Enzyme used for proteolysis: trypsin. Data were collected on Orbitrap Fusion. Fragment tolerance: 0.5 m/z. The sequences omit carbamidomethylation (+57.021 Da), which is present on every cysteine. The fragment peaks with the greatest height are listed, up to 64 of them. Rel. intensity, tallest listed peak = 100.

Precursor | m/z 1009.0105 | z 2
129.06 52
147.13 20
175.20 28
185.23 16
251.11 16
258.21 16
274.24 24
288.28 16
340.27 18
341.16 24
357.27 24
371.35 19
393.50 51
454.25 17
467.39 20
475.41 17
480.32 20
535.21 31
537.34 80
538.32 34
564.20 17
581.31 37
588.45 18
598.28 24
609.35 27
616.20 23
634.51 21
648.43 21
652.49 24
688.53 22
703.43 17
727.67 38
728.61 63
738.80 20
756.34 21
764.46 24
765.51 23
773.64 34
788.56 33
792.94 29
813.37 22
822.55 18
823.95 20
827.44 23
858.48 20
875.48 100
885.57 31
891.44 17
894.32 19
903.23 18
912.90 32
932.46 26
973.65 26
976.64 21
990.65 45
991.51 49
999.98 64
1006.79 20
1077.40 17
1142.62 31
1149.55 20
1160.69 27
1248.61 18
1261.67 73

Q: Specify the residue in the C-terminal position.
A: That is lysine (K).

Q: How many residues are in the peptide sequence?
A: Peptide length = 18 residues.

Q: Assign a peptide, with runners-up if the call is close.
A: AGEITHFTGIDSPYQRPK
Match probability: 0.99
Lower-ranked matches: none

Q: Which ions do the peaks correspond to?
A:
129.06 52 b2
147.13 20 y1
175.20 28 n/a
185.23 16 n/a
251.11 16 n/a
258.21 16 b3
274.24 24 n/a
288.28 16 n/a
340.27 18 n/a
341.16 24 n/a
357.27 24 n/a
371.35 19 b4
393.50 51 n/a
454.25 17 b5-H2O
467.39 20 n/a
475.41 17 n/a
480.32 20 n/a
535.21 31 n/a
537.34 80 n/a
538.32 34 n/a
564.20 17 n/a
581.31 37 n/a
588.45 18 n/a
598.28 24 n/a
609.35 27 b6
616.20 23 n/a
634.51 21 n/a
648.43 21 n/a
652.49 24 n/a
688.53 22 n/a
703.43 17 n/a
727.67 38 n/a
728.61 63 n/a
738.80 20 n/a
756.34 21 b7
764.46 24 n/a
765.51 23 n/a
773.64 34 y13 2+
788.56 33 y6
792.94 29 n/a
813.37 22 n/a
822.55 18 n/a
823.95 20 y14 2+
827.44 23 n/a
858.48 20 y7-NH3
875.48 100 y7
885.57 31 n/a
891.44 17 n/a
894.32 19 n/a
903.23 18 n/a
912.90 32 n/a
932.46 26 n/a
973.65 26 y17 2+
976.64 21 n/a
990.65 45 y8
991.51 49 n/a
999.98 64 precursor-H2O 2+
1006.79 20 n/a
1077.40 17 n/a
1142.62 31 b11
1149.55 20 n/a
1160.69 27 y10
1248.61 18 n/a
1261.67 73 y11